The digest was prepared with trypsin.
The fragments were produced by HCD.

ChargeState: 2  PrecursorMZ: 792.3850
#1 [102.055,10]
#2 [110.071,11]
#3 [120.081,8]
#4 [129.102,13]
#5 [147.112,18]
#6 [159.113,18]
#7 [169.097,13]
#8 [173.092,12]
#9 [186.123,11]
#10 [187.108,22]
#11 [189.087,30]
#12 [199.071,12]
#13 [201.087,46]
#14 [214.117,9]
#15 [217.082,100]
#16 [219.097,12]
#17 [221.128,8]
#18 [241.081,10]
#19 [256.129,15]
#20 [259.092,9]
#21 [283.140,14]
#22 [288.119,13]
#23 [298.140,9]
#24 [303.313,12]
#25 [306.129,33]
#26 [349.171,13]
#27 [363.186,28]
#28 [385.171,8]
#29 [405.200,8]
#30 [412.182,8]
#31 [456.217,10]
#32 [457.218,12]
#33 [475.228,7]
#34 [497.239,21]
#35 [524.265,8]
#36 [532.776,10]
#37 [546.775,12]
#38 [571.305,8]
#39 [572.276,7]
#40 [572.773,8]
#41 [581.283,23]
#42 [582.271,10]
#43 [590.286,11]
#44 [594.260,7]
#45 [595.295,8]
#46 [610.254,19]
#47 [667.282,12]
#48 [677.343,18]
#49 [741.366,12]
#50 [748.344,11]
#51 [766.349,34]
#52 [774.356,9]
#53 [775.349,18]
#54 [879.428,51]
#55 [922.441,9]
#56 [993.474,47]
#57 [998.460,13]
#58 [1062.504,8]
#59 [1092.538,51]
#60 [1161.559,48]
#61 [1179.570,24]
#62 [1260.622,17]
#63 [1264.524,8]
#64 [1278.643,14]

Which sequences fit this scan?
#1 ATDGGAHGVINVSVSEA (0.99)

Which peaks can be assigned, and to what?
102.055	Imm-E
110.071	Imm-H
159.113	internal VS-28
169.097	internal VS-18
173.092	b2
186.123	internal NV-28
187.108	internal VS
189.087	internal TD-28
199.071	internal TD-18
201.087	y2-18
214.117	internal NV
217.082	internal TD
219.097	y2
288.119	b3
306.129	y3
405.200	y4
497.239	b11^2+
546.775	b12^2+
581.283	b13-18^2+
590.286	b13^2+
610.254	b7
667.282	b8
748.344	b9-18
766.349	b9
879.428	b10
993.474	b11
1092.538	b12
1161.559	b13-18
1179.570	b13
1260.622	b14-18
1278.643	b14

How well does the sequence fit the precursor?
Computed m/z 792.3866, giving -2.1 ppm error.

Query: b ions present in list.
b2, b3, b7, b8, b9, b10, b11, b12, b13 and b14.